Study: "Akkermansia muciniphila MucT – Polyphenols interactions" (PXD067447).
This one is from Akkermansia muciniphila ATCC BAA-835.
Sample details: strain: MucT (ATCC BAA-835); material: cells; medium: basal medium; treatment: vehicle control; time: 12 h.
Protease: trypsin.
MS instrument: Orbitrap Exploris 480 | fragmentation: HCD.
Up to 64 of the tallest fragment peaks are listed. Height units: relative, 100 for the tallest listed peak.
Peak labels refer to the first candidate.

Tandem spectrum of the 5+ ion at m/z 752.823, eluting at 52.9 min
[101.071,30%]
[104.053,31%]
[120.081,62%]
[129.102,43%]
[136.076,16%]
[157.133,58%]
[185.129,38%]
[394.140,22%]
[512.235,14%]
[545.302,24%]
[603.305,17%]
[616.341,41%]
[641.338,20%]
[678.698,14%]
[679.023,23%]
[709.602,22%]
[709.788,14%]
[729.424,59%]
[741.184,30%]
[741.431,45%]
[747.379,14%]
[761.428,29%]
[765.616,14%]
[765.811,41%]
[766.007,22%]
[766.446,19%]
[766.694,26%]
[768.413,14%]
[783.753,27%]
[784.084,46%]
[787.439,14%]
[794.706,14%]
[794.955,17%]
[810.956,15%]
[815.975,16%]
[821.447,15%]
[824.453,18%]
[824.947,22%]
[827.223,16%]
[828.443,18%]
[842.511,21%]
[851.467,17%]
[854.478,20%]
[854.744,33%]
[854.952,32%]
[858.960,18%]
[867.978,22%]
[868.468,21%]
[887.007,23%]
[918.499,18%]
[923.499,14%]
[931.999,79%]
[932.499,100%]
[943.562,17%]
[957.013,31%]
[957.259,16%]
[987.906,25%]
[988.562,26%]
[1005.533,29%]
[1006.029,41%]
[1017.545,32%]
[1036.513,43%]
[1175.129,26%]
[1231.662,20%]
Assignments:
545.302 y5+
616.341 y6+ +A
729.424 y7+ +L
842.511 y8+ +L
943.562 y9+ +T
603.305 b16+++
1017.545 b18++ +II
678.698 b18+++
1175.129 b21++ +PFA
783.753 b21+++
1231.662 b22++ +L
821.447 b22+++
854.478 b23+++ +V
101.071 Imm-Q
120.081 Imm-F
784.084 b21+++ 13C
Sequence: TKDGKKQEVQDGWIGHIIPFALVQQTLLAADLAR - 90%
PTMs: none; Molecular formula: C170H275N47O49; Theoretical neutral mass: 3759.0472 Da; Share of listed intensity explained: 27%; Source protein: site-specific DNA-methyltransferase (adenine-specific) (Amuc_1915, B2UNL2); Order not fixed by the main ion series: T1-H16, P19-A21, A30-R34